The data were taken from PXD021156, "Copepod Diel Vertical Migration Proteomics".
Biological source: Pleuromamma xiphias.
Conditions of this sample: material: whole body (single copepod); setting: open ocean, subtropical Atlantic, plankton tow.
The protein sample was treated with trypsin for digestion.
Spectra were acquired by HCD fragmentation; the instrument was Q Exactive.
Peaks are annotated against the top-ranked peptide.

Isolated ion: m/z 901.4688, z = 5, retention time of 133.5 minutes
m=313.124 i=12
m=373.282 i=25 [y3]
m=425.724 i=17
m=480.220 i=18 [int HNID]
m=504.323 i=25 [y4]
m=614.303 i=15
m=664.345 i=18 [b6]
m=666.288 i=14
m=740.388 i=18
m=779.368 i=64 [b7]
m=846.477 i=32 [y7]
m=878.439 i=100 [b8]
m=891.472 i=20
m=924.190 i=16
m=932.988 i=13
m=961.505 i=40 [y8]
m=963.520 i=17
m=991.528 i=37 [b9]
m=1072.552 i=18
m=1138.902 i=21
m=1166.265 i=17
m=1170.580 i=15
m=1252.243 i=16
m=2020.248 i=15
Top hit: LGEHNIDVLE(me)GNE(me)QFINAAKIITHPNFNGNTLDNDIMLIK [less likely] or LGEHNIDVLE(me)GNEQFINAAK(me)IITHPNFNGNTLDNDIMLIK [less likely] or LGEHNIDVLEGNE(me)QFINAAK(me)IITHPNFNGNTLDNDIMLIK [less likely]
Observed mass: 4502.308 Da